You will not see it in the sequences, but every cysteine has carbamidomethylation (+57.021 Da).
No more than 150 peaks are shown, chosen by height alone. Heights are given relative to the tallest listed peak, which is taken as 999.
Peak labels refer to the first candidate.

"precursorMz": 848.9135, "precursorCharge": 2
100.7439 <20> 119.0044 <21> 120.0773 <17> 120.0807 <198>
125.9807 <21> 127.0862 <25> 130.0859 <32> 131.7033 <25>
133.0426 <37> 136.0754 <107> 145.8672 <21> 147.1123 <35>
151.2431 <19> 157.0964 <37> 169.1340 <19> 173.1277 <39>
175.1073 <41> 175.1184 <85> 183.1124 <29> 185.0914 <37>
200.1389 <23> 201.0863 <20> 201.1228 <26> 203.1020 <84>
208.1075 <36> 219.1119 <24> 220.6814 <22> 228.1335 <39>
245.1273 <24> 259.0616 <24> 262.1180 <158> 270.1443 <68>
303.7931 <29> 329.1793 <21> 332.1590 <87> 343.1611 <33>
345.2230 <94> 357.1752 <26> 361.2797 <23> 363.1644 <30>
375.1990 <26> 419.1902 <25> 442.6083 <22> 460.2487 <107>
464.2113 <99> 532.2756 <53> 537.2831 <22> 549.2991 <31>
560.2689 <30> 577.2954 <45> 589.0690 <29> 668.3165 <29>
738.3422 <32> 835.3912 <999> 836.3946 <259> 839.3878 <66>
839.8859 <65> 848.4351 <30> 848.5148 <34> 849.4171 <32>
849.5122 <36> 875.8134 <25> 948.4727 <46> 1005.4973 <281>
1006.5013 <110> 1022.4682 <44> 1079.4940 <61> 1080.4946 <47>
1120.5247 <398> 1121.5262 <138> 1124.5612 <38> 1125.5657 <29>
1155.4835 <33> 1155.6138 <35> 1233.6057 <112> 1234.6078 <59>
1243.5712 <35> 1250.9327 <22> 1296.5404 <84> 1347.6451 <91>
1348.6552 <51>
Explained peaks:
175.1184 → y1
345.2230 → y3
460.2487 → y4
738.3422 → y6
835.3912 → y7
948.4727 → y8
1005.4973 → y9
1120.5247 → y10
1233.6057 → y11
1347.6451 → y12
203.1020 → b2
464.2113 → b4
577.2954 → b5
185.0914 → b2-H2O
332.1590 → b3-H2O
560.2689 → b5-NH3
175.1073 → a2
549.2991 → a5
200.1389 → internal NI-CO
228.1335 → internal NI
262.1180 → internal FN
343.1611 → internal NID
363.1644 → internal TFN
375.1990 → internal FNI
120.0807 → F immonium
136.0754 → Y immonium
836.3946 → y7 13C
1006.5013 → y9 13C
1121.5262 → y10 13C
1234.6078 → y11 13C
1348.6552 → y12 13C
What it could be:
#1 TTFNIDGIPYDDAVR - firm
PTMs: none
Formula: C75H113N19O26
Theoretical neutral mass: 1695.8104 Da
Explained intensity: 71%
Bonds covered: 11 of 14
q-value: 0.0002
Protein: Uncharacterized protein LOC116290852 (LOC116290852, A0A6P8HMF0)
Precursor neutral mass: 1695.812 Da
Order not shown by the fragments: Y10-D11, A13-V14

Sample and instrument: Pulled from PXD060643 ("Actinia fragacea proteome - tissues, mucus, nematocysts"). The sample was sourced from Actinia fragacea. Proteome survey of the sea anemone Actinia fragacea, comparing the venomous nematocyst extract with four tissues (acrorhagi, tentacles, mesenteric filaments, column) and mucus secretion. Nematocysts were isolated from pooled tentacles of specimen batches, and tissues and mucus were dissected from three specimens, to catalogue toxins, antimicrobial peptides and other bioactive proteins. Conditions of this sample: material: nematocysts; extract: SDT buffer protein extract, trypsin digest. Protease used: trypsin. The mass spectrometer used for acquisition was Q Exactive HF.